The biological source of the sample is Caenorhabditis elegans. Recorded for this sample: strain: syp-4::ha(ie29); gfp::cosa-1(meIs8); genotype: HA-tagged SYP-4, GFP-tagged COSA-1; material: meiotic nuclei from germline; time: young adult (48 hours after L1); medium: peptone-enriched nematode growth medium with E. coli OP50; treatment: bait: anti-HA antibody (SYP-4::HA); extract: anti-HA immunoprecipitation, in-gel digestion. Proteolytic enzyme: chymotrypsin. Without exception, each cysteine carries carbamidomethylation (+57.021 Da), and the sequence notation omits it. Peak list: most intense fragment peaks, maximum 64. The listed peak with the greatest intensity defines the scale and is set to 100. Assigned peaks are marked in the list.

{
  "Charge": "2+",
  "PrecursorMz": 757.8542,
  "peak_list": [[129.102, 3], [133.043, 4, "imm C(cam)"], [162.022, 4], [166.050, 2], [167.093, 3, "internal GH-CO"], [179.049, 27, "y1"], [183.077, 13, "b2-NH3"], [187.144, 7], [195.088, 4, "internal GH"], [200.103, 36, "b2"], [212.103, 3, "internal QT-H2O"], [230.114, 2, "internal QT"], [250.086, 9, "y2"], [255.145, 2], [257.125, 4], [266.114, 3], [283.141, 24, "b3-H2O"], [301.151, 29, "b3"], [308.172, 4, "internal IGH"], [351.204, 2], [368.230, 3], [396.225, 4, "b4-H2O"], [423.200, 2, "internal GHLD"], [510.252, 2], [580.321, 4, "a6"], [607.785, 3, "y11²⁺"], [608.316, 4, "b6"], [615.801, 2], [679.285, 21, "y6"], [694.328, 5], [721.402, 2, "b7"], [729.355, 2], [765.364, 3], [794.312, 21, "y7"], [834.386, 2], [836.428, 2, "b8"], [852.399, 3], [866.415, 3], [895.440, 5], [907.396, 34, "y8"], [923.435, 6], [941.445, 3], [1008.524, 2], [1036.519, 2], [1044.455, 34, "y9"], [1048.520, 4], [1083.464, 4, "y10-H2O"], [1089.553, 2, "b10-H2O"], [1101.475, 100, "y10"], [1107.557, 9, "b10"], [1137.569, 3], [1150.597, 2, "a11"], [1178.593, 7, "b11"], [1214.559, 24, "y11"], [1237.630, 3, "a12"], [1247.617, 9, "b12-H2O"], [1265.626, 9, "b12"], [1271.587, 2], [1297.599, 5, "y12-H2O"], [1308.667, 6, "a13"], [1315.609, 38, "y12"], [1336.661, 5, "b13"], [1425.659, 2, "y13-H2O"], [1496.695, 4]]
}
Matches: {"AQTIGHLDRDASAC": 0.99}
Mods: only the fixed ones
Intensity explained: 86%
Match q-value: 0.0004
Organism: Caenorhabditis elegans
Observed mass: 1513.694 Da
Specificity: one end was not made by the enzyme
Order not shown by the fragments: A1-Q2, R9-D10